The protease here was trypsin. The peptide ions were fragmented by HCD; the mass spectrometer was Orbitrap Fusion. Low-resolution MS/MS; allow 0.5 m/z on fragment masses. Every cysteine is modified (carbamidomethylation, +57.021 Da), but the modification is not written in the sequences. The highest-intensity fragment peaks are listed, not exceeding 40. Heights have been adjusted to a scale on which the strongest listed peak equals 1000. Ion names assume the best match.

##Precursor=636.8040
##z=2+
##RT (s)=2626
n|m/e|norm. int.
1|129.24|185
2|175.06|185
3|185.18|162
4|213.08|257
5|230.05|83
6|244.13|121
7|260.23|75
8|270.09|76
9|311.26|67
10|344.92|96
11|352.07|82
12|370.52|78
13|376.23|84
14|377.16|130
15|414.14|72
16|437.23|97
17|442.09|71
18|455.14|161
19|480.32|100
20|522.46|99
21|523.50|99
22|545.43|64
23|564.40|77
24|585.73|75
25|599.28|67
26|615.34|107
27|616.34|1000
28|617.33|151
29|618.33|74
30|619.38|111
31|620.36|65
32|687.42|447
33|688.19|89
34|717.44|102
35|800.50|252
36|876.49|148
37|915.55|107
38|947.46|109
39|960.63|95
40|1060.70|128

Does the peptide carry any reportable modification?
No modification to report.

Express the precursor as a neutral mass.
Using (m/z − 1.00728) × 2, the mass is 1271.593 Da.

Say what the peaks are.
- 175.06: y1 +R
- 616.34: y5
- 687.42: y6 +A
- 800.50: y7 +L
- 915.55: y8 +D
- 129.24: b2 +GA
- 244.13: b3 +D
- 455.14: b6-H2O
- 617.33: y5 isotope

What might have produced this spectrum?
GADGGDLAPNVMR
Estimated probability: 0.99